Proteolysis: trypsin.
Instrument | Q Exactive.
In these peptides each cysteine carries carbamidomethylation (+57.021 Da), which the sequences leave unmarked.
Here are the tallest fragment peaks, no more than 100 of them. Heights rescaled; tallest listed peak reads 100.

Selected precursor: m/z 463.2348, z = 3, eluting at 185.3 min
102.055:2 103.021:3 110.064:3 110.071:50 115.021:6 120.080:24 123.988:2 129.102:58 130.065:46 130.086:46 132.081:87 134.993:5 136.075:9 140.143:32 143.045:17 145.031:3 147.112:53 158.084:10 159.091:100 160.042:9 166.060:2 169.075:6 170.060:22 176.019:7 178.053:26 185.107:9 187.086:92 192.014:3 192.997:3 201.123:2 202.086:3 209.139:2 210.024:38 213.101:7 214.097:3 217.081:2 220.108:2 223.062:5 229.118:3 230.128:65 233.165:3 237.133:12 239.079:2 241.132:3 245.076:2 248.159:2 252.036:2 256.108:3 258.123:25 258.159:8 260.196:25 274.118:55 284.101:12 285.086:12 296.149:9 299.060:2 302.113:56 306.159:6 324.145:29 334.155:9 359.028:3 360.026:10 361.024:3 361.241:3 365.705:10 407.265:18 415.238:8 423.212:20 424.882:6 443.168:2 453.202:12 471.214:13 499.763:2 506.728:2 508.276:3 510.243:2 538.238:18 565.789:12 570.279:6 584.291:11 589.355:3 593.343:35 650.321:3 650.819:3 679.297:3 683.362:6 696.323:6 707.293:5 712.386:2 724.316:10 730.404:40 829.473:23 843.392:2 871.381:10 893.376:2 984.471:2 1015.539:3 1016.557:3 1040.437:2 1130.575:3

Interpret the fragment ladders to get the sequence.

The precursor has m/z 463.2348 and charge 3+, which gives a neutral mass of 1386.683 Da.

y series | from C-terminus | start H2O + H+ (19.018):
y1 147.112: +128.094 = K
y2 260.196: +113.084 = L/I
y3 407.265: +147.069 = F
y4 593.343: +186.078 = W
y5 730.404: +137.061 = H
y6 829.473: +99.069 = V
y7 1015.539: +186.066 = W
y8 1130.575: +115.036 = D
Difference between MH+ and the last y ion: 257.11 = possibly A + W, or E + Q (order not shown)

These singly charged ions give only part of the sequence: <257.11>DWVHWFLK. L stands for leucine or isoleucine, which have the same mass.

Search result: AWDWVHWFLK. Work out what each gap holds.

257.11: AW, 257.116 by calculation
Total: 1386.687 Da calculated, 1386.683 Da from the precursor.

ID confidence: confident
Fragment assignments:
  159.091 immonium W
  230.128 a2
  129.102 y1-H2O
  147.112 y1
  110.071 immonium H
  130.086 y1-NH3
  730.404 y5
  593.343 y4
  260.196 y2
  258.123 b2
  120.080 immonium F
  829.473 y6
  423.212 internal-WVH
  407.265 y3
  538.238 internal-DWVH
  471.214 internal-HWF
  565.789 y8^2
  365.705 y5^2
  415.238 y6^2
  570.279 internal-VHWF
  1015.539 y7
  508.276 y7^2
  650.819 y9-NH3^2 isotope
  650.321 y9-NH3^2
  1130.575 y8
  499.763 y7-NH3^2